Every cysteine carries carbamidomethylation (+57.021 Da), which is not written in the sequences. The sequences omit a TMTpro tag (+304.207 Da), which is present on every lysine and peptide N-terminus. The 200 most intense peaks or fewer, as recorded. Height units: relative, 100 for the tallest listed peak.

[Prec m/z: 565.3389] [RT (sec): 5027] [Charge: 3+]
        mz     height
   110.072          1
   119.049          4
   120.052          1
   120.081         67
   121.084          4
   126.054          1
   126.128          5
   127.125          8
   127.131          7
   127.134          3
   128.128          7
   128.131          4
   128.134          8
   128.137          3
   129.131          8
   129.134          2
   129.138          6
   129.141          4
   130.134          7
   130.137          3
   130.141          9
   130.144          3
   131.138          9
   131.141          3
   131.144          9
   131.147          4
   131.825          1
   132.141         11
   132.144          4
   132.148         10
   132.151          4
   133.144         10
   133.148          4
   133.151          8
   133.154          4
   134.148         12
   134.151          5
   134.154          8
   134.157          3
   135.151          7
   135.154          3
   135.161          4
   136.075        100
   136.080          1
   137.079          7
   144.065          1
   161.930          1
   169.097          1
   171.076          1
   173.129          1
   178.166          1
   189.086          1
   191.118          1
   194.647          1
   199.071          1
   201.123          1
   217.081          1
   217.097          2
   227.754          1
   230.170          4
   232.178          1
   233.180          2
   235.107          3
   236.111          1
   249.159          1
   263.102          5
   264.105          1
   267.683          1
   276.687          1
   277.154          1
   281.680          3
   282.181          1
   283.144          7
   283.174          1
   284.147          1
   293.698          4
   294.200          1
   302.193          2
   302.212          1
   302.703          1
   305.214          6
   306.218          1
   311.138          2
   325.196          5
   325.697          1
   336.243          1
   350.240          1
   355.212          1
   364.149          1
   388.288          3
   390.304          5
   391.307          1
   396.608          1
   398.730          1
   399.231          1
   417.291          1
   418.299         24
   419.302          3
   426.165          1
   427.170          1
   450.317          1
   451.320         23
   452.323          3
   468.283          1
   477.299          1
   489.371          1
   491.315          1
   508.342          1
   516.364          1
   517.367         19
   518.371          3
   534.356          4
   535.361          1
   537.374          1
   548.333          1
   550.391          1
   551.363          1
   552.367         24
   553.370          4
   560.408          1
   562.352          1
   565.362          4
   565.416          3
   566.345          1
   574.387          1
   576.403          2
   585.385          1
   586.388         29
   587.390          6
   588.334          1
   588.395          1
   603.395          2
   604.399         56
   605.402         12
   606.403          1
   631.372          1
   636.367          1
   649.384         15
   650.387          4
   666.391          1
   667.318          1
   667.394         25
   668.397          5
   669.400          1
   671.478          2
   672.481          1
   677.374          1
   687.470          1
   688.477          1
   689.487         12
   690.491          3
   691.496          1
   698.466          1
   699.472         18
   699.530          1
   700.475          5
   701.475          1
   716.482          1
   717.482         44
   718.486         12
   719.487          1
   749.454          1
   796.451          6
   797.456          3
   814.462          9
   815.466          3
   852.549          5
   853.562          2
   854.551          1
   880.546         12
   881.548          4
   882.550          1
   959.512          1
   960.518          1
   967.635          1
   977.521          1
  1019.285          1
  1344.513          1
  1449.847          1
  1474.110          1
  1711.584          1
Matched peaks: 120.081 -> immonium F, 121.084 -> immonium F M+1, 126.128 -> reporter ion, 127.125 -> reporter ion, 127.131 -> reporter ion, 127.134 -> reporter ion, 128.128 -> reporter ion, 128.131 -> reporter ion, 128.134 -> reporter ion, 128.137 -> reporter ion, 129.131 -> reporter ion, 129.134 -> reporter ion, 129.138 -> reporter ion, 129.141 -> reporter ion, 130.134 -> reporter ion, 130.137 -> reporter ion, 130.141 -> reporter ion, 130.144 -> reporter ion, 131.138 -> reporter ion, 131.141 -> reporter ion, 131.144 -> reporter ion, 131.147 -> reporter ion, 132.141 -> reporter ion, 132.144 -> reporter ion, 132.148 -> reporter ion, 132.151 -> reporter ion, 133.144 -> reporter ion, 133.148 -> reporter ion, 133.151 -> reporter ion, 133.154 -> reporter ion, 134.148 -> reporter ion, 134.151 -> reporter ion, 134.154 -> reporter ion, 134.157 -> reporter ion, 135.151 -> reporter ion, 135.154 -> reporter ion, 135.161 -> reporter ion, 136.075 -> immonium Y, 137.079 -> immonium Y M+1, 173.129 -> internal SL-CO, 189.086 -> internal DT-CO, 199.071 -> internal DT-H2O, 201.123 -> internal SL, 217.081 -> internal DT, 235.107 -> internal FD-CO, 236.111 -> internal FD-CO M+1, 249.159 -> internal LY-CO, 263.102 -> internal FD, 264.105 -> internal FD M+1, 267.683 -> y2-H2O++, 276.687 -> y2++, 277.154 -> internal LY, 283.144 -> internal YF-CO, 284.147 -> internal YF-CO M+1, 305.214 -> cleaved tag, 306.218 -> cleaved tag M+1, 311.138 -> internal YF, 325.196 -> y3-H2O++, 325.697 -> y3-H2O++ M+1, 364.149 -> internal FDT, 390.304 -> a1, 391.307 -> a1 M+1, 398.730 -> y4-H2O++, 399.231 -> y4-H2O++ M+1, 418.299 -> b1, 419.302 -> b1 M+1, 426.165 -> internal YFD, 427.170 -> internal YFD M+1, 451.320 -> y1, 452.323 -> y1 M+1, 489.371 -> a2, 517.367 -> b2, 518.371 -> b2 M+1, 534.356 -> y2-H2O, 535.361 -> y2-H2O M+1, 552.367 -> y2, 553.370 -> y2 M+1, 576.403 -> a3, 586.388 -> b3-H2O, 587.390 -> b3-H2O M+1, 588.395 -> b3-H2O M+2, 604.399 -> b3, 605.402 -> b3 M+1, 606.403 -> b3 M+2, 649.384 -> y3-H2O, 650.387 -> y3-H2O M+1, 667.394 -> y3, 668.397 -> y3 M+1, 669.400 -> y3 M+2, 689.487 -> a4, 690.491 -> a4 M+1, 691.496 -> a4 M+2, 699.472 -> b4-H2O, 700.475 -> b4-H2O M+1, 701.475 -> b4-H2O M+2, 717.482 -> b4, 718.486 -> b4 M+1, 719.487 -> b4 M+2, 796.451 -> y4-H2O, 797.456 -> y4-H2O M+1, 814.462 -> y4, 815.466 -> y4 M+1, 852.549 -> a5, 880.546 -> b5, 881.548 -> b5 M+1, 882.550 -> b5 M+2, 959.512 -> y5-H2O, 960.518 -> y5-H2O M+1, 977.521 -> y5
Candidate: LVSLYFDTK (0.99)
Calculated mass: 1692.9948 Da; Error: +0.1 ppm; Bonds covered: 8 of 8; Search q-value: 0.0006; Protein's organism: Homo sapiens; Order not fixed by the main ion series: none

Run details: Sample species: Homo sapiens. Cell lysis in 8 M urea/EPPS, reduction (TCEP), alkylation (iodoacetamide), chloroform-methanol precipitation, Lys-C/trypsin digestion, TMTpro/TMTproD labelling with bridge channel, pooling, Sep-Pak desalting; Orbitrap Exploris 480 / Eclipse LC-MS/MS. Sample conditions: material: cells. Proteins were subjected to digestion with trypsin. The fragmentation method was HCD.